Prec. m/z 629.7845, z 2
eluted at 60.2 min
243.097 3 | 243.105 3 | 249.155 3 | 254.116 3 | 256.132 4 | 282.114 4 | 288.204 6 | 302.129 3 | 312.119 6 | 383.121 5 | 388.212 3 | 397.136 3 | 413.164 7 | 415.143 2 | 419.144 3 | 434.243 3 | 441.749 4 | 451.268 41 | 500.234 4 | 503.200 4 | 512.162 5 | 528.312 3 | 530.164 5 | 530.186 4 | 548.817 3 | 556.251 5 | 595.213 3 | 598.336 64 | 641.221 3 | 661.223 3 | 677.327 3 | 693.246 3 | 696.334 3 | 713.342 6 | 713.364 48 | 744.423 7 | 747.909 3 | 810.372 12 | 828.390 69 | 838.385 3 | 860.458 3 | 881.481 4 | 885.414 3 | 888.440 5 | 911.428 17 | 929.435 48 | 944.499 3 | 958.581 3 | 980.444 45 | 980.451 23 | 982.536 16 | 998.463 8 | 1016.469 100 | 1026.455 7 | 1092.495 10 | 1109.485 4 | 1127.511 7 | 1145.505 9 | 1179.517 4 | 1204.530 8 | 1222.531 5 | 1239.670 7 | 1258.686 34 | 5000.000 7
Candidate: [Acetyl]-AESTDDFYLR
Estimated confidence: very high
Theoretical neutral mass: 1257.5513 Da | Mass error: +2.5 ppm | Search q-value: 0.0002 | Measured neutral mass: 1257.554 Da
Peaks accounted for:
288.204: y2+
451.268: y3+
598.336: y4+
713.364: y5+
828.390: y6+
929.435: y7+
1016.469: y8+
1145.505: y9+
243.097: b2+
661.223: b6+
434.243: y3-NH3+
696.334: y5-NH3+
810.372: y6-H2O+
911.428: y7-H2O+
998.463: y8-H2O+
1127.511: y9-H2O+
312.119: b3-H2O+
413.164: b4-H2O+
419.144: int(STDD)

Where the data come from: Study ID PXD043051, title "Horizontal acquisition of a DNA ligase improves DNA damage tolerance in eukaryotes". The biological source of the sample is Adineta vaga. Enzymatic digestion was performed using trypsin. Tandem mass spectra were obtained on timsTOF Pro.